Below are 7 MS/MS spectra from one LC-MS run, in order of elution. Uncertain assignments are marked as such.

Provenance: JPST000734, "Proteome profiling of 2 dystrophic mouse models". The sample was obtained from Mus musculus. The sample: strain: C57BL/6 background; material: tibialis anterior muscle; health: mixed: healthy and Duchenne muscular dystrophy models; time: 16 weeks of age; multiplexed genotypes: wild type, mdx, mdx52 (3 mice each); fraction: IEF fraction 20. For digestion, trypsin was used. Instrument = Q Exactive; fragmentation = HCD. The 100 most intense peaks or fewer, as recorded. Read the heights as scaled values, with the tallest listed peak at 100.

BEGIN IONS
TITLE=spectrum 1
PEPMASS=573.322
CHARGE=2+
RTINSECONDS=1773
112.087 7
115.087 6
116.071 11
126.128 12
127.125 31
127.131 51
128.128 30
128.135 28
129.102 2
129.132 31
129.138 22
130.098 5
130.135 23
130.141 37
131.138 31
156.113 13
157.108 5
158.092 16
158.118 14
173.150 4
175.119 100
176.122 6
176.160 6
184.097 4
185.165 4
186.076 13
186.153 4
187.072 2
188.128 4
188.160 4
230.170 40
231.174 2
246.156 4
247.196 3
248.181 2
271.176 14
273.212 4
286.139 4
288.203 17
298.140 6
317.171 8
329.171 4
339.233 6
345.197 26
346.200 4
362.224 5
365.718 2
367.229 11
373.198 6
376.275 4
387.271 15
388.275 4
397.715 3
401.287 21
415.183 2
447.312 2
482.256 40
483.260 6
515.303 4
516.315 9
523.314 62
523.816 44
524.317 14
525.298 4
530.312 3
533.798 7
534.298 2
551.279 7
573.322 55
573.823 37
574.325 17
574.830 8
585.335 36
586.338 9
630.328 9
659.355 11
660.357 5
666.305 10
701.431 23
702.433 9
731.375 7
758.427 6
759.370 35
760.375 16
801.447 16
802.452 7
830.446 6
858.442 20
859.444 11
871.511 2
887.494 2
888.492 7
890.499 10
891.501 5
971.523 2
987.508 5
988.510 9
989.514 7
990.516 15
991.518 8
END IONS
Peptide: (+229.16)-DK(+100.02)GEVIR 0.85; or something else 0.15
Matched intensity: 59%; Bonds covered: 5 of 6; From protein: Titin (Ttn, A2ASS6); Location: 7475-7481; Precursor neutral mass: 1144.629 Da
What each peak is: 112.087 = R-NH3 immonium, 126.128 = reporter, 127.125 = reporter, 127.131 = reporter, 128.128 = reporter, 128.135 = reporter, 129.132 = reporter, 129.138 = reporter, 130.135 = reporter, 130.141 = reporter, 131.138 = reporter, 157.108 = y1-H2O, 158.092 = y1-NH3, 175.119 = y1, 176.122 = y1+i, 230.170 = intact tag, 231.174 = intact tag+i, 271.176 = y2-NH3, 286.139 = internal GEV, 288.203 = y2, 345.197 = b1, 346.200 = b1+i, 387.271 = y3, 388.275 = y3+i, 415.183 = internal K(+100.02)GE, 516.315 = y4, 573.322 = p^2, 573.823 = p^2+i, 574.325 = p^2+2i, 574.830 = p^2+3i, 630.328 = b3, 731.375 = a4, 759.370 = b4, 760.375 = b4+i, 801.447 = y6, 802.452 = y6+i, 830.446 = a5, 858.442 = b5, 859.444 = b5+i, 971.523 = b6

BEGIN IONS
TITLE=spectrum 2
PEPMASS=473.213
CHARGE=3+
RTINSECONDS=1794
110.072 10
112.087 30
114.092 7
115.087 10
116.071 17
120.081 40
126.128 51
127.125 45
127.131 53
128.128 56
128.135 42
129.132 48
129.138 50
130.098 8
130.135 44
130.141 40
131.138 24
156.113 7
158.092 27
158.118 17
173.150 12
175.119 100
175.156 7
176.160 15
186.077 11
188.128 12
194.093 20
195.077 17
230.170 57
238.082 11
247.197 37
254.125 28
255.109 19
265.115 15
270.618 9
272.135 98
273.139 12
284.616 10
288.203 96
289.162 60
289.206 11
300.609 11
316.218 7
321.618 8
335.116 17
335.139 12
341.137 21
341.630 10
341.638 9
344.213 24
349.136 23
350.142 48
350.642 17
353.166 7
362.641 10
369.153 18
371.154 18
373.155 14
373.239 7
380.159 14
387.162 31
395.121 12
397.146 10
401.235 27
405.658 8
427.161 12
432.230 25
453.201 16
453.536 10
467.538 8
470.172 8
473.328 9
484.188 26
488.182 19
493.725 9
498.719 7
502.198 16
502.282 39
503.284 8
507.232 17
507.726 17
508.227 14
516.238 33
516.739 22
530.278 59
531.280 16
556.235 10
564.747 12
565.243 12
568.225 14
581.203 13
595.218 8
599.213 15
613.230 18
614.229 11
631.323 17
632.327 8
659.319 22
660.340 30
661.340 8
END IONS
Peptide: unassigned
Precursor neutral mass: 1416.617 Da

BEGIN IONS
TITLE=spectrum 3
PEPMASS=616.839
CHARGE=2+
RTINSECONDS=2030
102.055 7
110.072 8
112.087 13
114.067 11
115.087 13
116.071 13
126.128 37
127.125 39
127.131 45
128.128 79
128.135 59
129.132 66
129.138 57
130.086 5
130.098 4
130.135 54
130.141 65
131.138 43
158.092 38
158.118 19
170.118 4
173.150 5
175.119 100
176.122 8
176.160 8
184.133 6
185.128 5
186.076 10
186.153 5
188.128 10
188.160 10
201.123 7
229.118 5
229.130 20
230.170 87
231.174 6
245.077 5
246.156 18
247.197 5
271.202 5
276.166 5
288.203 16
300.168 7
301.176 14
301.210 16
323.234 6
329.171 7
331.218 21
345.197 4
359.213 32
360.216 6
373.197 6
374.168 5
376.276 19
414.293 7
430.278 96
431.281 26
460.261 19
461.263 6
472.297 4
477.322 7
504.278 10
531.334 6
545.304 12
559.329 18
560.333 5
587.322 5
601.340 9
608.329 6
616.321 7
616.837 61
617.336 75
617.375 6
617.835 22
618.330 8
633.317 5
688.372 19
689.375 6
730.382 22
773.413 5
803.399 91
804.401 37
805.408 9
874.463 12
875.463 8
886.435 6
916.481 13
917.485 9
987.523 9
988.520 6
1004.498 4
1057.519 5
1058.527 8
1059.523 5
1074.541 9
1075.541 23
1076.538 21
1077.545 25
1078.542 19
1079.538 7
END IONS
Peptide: (+229.16)-ETVEDIAAR 0.99
Matched intensity: 76%; Bonds covered: 8 of 8; Precursor neutral mass: 1231.663 Da; Cleavage: one end was not made by the enzyme
What each peak is: 102.055 = E immonium, 112.087 = R-NH3 immonium, 126.128 = reporter, 127.125 = reporter, 127.131 = reporter, 128.128 = reporter, 128.135 = reporter, 129.132 = reporter, 129.138 = reporter, 130.135 = reporter, 130.141 = reporter, 131.138 = reporter, 158.092 = y1-NH3, 175.119 = y1, 176.122 = y1+i, 185.128 = internal IA, 201.123 = internal TV, 229.118 = internal VE, 229.130 = y2-NH3, 230.170 = intact tag, 231.174 = intact tag+i, 245.077 = internal ED, 246.156 = y2, 300.168 = y3-NH3, 331.218 = a1, 359.213 = b1, 360.216 = b1+i, 430.278 = y4, 431.281 = y4+i, 460.261 = b2, 461.263 = b2+i, 531.334 = a3, 545.304 = y5, 559.329 = b3, 560.333 = b3+i, 608.329 = p-NH3^2, 616.837 = p^2, 617.336 = p^2+i, 617.835 = p^2+2i, 688.372 = b4, 689.375 = b4+i, 773.413 = y7, 803.399 = b5, 804.401 = b5+i, 805.408 = b5+2i, 874.463 = y8, 875.463 = y8+i, 916.481 = b6, 917.485 = b6+i, 987.523 = b7, 988.520 = b7+i

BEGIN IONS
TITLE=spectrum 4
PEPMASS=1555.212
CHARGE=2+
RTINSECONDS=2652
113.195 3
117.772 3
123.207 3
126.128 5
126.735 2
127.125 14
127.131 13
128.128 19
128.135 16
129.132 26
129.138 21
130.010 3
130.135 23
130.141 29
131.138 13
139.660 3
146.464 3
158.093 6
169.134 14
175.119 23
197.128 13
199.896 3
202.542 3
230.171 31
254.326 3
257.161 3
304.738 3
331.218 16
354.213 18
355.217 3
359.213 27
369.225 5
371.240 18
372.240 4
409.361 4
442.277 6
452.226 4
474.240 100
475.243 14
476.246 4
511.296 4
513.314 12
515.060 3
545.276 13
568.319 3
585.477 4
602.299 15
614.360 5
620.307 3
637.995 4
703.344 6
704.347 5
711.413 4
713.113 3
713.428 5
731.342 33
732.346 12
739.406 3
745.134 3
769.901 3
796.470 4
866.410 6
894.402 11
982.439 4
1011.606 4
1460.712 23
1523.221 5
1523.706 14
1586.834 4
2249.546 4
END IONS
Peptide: (+229.16)-EDAGEYSC(+57.02)TC(+57.02)GSQTTSATLM(+15.99)VTAAPVR via the M+1 peak 0.90
Matched intensity: 82%; Bonds covered: 12 of 26; From protein: Obscurin (Obscn, A2AAJ9); Location: 4899-4925; Precursor neutral mass: 3108.409 Da (M+1 peak)
What each peak is: 126.128 = reporter, 127.125 = reporter, 127.131 = reporter, 128.128 = reporter, 128.135 = reporter, 129.132 = reporter, 129.138 = reporter, 130.135 = reporter, 130.141 = reporter, 131.138 = reporter, 158.093 = y1-NH3, 169.134 = internal PV-CO, 175.119 = y1, 197.128 = internal PV, 230.171 = intact tag, 257.161 = y2-NH3, 331.218 = a1, 354.213 = y3-NH3, 355.217 = y3-NH3+i, 359.213 = b1, 371.240 = y3, 372.240 = y3+i, 442.277 = y4, 474.240 = b2, 475.243 = b2+i, 476.246 = b2+2i, 513.314 = y5, 545.276 = b3, 602.299 = b4, 614.360 = y6, 703.344 = a5, 704.347 = a5+i, 713.428 = y7, 731.342 = b5, 732.346 = b5+i, 796.470 = y8-CH4SO, 866.410 = a6, 894.402 = b6

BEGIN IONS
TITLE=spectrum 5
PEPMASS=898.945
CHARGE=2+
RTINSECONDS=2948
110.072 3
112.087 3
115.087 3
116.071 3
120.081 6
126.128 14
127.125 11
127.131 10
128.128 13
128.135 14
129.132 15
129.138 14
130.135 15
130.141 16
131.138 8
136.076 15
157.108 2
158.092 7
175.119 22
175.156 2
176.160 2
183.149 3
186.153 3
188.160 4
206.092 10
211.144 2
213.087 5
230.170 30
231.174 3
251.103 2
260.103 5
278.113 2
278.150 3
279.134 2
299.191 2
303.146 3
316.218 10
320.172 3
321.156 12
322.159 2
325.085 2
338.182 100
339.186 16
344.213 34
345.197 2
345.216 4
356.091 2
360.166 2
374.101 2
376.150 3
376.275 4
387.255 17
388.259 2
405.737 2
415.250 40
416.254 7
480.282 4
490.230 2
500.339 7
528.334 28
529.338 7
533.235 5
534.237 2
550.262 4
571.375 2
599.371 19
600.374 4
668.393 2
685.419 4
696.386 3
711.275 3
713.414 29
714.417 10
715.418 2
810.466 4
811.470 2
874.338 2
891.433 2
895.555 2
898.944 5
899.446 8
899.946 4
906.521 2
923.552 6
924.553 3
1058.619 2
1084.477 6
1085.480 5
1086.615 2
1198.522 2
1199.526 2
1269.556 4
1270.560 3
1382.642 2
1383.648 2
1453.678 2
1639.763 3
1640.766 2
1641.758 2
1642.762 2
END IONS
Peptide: not identified
Precursor neutral mass: 1795.875 Da

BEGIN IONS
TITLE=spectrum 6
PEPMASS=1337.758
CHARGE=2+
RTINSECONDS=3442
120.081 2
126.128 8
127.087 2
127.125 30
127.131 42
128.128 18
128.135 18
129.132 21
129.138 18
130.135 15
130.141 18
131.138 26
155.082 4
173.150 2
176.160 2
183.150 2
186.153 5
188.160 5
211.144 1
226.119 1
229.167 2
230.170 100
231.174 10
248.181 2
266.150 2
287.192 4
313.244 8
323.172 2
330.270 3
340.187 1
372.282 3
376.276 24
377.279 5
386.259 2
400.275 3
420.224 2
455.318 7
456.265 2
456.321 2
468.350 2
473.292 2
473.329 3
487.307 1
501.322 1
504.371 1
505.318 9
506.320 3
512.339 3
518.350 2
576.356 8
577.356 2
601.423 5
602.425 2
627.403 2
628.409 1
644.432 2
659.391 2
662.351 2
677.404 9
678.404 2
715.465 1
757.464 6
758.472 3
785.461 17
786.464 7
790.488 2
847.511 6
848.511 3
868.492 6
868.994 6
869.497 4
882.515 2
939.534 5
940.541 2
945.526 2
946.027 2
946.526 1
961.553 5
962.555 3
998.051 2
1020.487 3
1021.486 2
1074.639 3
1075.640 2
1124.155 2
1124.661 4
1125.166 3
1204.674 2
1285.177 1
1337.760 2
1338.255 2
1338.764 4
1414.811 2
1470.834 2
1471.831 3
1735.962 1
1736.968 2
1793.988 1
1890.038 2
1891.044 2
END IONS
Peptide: (+229.16)-VLDK(+100.02)PGPPAGPLEINGLTAEK(+229.16) 0.90
Matched intensity: 81%; Bonds covered: 13 of 20; From protein: Titin (Ttn, A2ASS6); Location: 27668-27688; Precursor neutral mass: 2673.501 Da
What each peak is: 126.128 = reporter, 127.125 = reporter, 127.131 = reporter, 128.128 = reporter, 128.135 = reporter, 129.132 = reporter, 129.138 = reporter, 130.135 = reporter, 130.141 = reporter, 131.138 = reporter, 226.119 = internal PAG, 230.170 = intact tag, 231.174 = intact tag+i, 266.150 = internal PPA, 323.172 = internal GPPA, 340.187 = internal PLE, 376.276 = y1, 377.279 = y1+i, 420.224 = internal PGPPA, 487.307 = y2-H2O, 505.318 = y2, 506.320 = y2+i, 576.356 = y3, 577.356 = y3+i, 659.391 = y4-H2O, 677.404 = y4, 678.404 = y4+i, 757.464 = a4, 758.472 = a4+i, 785.461 = b4, 786.464 = b4+i, 790.488 = y5, 847.511 = y6, 848.511 = y6+i, 868.492 = y15^2, 868.994 = y15^2+i, 869.497 = y15^2+2i, 882.515 = b5, 939.534 = b6, 940.541 = b6+i, 945.526 = y17^2, 946.027 = y17^2+i, 946.526 = y17^2+2i, 961.553 = y7, 962.555 = y7+i, 1074.639 = y8, 1075.640 = y8+i, 1204.674 = b9, 1337.760 = p^2, 1338.255 = p^2+i, 1338.764 = p^2+2i, 1470.834 = y12, 1471.831 = b12, 1890.038 = y17, 1891.044 = y17+i

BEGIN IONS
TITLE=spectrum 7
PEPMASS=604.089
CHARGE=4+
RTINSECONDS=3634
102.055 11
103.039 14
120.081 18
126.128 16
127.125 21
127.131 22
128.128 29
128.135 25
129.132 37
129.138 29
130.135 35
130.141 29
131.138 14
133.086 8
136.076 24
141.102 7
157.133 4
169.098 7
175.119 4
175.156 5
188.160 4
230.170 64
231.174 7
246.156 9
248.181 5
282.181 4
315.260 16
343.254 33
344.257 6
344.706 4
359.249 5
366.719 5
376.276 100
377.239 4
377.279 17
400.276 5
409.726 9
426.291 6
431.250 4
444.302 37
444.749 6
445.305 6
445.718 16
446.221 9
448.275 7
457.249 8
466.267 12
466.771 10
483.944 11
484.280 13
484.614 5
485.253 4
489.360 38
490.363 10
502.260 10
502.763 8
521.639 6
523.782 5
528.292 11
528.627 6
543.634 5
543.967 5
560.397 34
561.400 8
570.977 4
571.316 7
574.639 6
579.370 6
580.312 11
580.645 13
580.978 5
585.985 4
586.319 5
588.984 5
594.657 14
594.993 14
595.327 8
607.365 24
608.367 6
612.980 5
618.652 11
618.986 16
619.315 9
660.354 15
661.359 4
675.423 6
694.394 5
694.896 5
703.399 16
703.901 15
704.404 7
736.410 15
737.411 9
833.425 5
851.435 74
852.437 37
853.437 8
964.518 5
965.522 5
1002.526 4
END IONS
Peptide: (+229.16)-ITYEDLPAIITIQDAIK(+229.16), carrying a calcium ion in place of two protons (+37.947 Da) at an undetermined site 0.90
From protein: Xanthine dehydrogenase/oxidase (Xdh, Q00519); Location: 690-706; Precursor neutral mass: 2412.327 Da
What each peak is: 102.055 = E immonium, 126.128 = reporter, 127.125 = reporter, 127.131 = reporter, 128.128 = reporter, 128.135 = reporter, 129.132 = reporter, 129.138 = reporter, 130.135 = reporter, 130.141 = reporter, 131.138 = reporter, 136.076 = Y immonium, 141.102 = internal PA-CO, 169.098 = internal PA, 230.170 = intact tag, 231.174 = intact tag+i, 282.181 = internal LPA, 315.260 = a1, 343.254 = b1, 344.257 = b1+i, 359.249 = y1-NH3, 376.276 = y1, 377.279 = y1+i, 426.291 = b2-H2O, 444.302 = b2, 445.305 = b2+i, 489.360 = y2, 490.363 = y2+i, 560.397 = y3, 561.400 = y3+i, 579.370 = a3, 607.365 = b3, 608.367 = b3+i, 736.410 = b4, 737.411 = b4+i, 833.425 = b5-H2O, 851.435 = b5, 852.437 = b5+i, 853.437 = b5+2i, 964.518 = b6, 965.522 = b6+i